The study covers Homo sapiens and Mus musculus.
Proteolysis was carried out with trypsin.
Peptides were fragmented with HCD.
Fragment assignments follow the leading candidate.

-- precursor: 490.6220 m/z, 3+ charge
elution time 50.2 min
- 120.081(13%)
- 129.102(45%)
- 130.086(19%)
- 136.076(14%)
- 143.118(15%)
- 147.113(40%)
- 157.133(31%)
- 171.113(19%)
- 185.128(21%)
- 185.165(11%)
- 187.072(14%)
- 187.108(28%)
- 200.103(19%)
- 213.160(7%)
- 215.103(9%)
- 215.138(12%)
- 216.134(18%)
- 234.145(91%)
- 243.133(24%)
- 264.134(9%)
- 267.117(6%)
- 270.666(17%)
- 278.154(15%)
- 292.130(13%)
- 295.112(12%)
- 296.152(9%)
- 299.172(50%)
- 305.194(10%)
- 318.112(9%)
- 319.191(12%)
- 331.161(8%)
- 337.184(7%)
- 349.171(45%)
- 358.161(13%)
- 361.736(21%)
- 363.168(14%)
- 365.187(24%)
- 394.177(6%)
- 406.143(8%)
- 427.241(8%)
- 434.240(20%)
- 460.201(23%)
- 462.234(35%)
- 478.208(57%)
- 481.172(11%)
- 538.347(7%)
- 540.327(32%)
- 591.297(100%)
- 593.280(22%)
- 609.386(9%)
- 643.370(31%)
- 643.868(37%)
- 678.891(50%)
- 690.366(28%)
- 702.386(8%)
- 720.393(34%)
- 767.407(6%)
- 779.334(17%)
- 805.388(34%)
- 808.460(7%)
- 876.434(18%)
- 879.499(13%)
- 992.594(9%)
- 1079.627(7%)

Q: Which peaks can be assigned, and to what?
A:
mz,ion
678.891,y12²⁺
129.102,y1-H2O
147.113,y1
643.868,y11²⁺ M+1
720.393,y6
540.327,b5
157.133,a2
643.370,y11²⁺
365.187,y3
185.128,b2
130.086,y1-NH3
270.666,b5²⁺
278.154,y2
879.499,b8
319.191,b6²⁺
992.594,b9
427.241,internal-AARQ
702.386,y6-H2O

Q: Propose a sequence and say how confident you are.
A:
* LAARQPIELLSMK [99%]

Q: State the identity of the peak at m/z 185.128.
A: At m/z 185.128 the ion is b2, which denotes the first 2 residues (LA), charge 1+.

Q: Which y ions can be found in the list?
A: y1, y2, y3, y6, y11 and y12.

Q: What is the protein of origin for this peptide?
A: Pre-mRNA-splicing factor SPF27 (BCAS2, O75934, Homo sapiens), residues 73 to 85 (other genes whose proteins hold it: 1).

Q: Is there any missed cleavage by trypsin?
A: 1, C-terminal to R4.